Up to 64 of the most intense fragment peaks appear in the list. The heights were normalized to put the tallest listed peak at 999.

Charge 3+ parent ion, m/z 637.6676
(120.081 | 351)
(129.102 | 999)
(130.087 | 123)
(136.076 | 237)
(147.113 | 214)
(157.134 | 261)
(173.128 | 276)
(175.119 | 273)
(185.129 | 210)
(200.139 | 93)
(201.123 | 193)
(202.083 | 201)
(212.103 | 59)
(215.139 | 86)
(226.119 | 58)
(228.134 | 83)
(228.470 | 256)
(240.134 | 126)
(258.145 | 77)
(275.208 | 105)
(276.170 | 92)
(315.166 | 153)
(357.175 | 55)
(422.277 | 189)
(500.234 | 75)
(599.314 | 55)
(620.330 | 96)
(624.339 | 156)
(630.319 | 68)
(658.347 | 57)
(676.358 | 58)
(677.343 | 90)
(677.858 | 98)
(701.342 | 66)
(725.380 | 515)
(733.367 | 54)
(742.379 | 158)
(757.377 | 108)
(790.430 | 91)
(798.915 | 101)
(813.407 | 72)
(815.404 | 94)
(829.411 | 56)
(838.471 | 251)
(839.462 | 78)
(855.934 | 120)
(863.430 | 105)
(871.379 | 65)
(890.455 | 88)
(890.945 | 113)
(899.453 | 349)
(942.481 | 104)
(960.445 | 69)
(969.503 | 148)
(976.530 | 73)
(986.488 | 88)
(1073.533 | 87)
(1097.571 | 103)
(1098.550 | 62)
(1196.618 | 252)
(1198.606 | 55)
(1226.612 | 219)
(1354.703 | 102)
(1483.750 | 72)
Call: ISNLEKEQMLTSDFKK
Conf.: confident
Modifications: none
Formula: C83H139N21O28S
Calculated monoisotopic mass: 1909.9819 Da
Bond coverage: 14 of 15
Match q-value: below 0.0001
Source protein: Mis18-binding protein 1 (MIS18BP1, Q6P0N0)
Position in protein: 728-743
Species: Homo sapiens
Observed mass: 1909.981 Da
Residues the ladder does not order: S12-D13
Peak labels: 147.113 -> y1 | 275.208 -> y2 | 422.277 -> y3 | 624.339 -> y5 | 725.380 -> y6 | 838.471 -> y7 | 969.503 -> y8 | 1097.571 -> y9 | 1226.612 -> y10 | 1354.703 -> y11 | 677.858 -> y11++ | 1483.750 -> y12 | 742.379 -> y12++ | 798.915 -> y13++ | 855.934 -> y14++ | 899.453 -> y15++ | 201.123 -> b2 | 315.166 -> b3 | 942.481 -> b8 | 1073.533 -> b9 | 129.102 -> y1-H2O | 130.087 -> y1-NH3 | 733.367 -> y12-H2O++ | 890.455 -> y15-H2O++ | 890.945 -> y15-NH3++ | 173.128 -> a2 | 200.139 -> int NL-CO | 202.083 -> int SN | 215.139 -> int LT | 228.134 -> int NL | 240.134 -> int EK-H2O | 258.145 -> int EK | 276.170 -> int FK | 357.175 -> int NLE | 120.081 -> imm. F

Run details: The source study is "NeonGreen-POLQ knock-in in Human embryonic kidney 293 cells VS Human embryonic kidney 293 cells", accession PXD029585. Source organism: Homo sapiens. Recorded for this sample: strain: HEK-293T; material: nuclear extract; extract: mNeonGreen-Trap immunoprecipitation. Proteins were subjected to digestion with trypsin. How were the spectra acquired? On Orbitrap Exploris 480, using HCD.